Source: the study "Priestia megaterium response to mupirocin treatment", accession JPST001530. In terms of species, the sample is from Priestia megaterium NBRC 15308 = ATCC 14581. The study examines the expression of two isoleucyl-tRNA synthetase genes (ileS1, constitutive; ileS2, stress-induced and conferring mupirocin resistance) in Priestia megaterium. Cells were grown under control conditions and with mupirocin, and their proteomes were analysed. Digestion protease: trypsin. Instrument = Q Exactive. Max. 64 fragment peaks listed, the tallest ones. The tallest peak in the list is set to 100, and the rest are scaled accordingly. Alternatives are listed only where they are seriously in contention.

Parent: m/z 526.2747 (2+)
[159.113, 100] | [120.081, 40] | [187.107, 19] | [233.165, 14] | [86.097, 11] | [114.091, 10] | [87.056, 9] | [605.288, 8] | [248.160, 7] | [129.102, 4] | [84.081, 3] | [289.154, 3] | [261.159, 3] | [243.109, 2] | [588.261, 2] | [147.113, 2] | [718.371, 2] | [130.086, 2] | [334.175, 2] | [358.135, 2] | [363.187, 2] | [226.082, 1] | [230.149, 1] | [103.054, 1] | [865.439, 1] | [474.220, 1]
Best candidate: SVFINQDTK
Confidence: confident, 99%
PTMs: none; Elemental formula: C46H74N12O16; Calculated mass: 1050.5346 Da; Precursor error: +0.3 ppm; Explained intensity: 94%; Backbone bonds with an ion: 6 of 8; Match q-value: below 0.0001; Protein match: Succinate--CoA ligase [ADP-forming] subunit alpha (sucD, A0A0B6AQA9); Taxon: Priestia megaterium; Precursor neutral mass: 1050.535 Da; Order not fixed by the main ion series: S1-V2, N5-Q6
Annotated peaks: 147.113 y_1 | 248.160 y_2 | 363.187 y_3 | 605.288 y_5 | 718.371 y_6 | 865.439 y_7 | 187.107 b_2 | 334.175 b_3 | 129.102 y_1-H2O | 130.086 y_1-NH3 | 230.149 y_2-H2O | 474.220 y_4-NH3 | 588.261 y_5-NH3 | 159.113 a_2 | 233.165 internal-FI-CO | 243.109 internal-NQ | 261.159 internal-FI | 358.135 internal-NQD | 84.081 imm. K-NH3 | 86.097 imm. L/I | 87.056 imm. N | 120.081 imm. F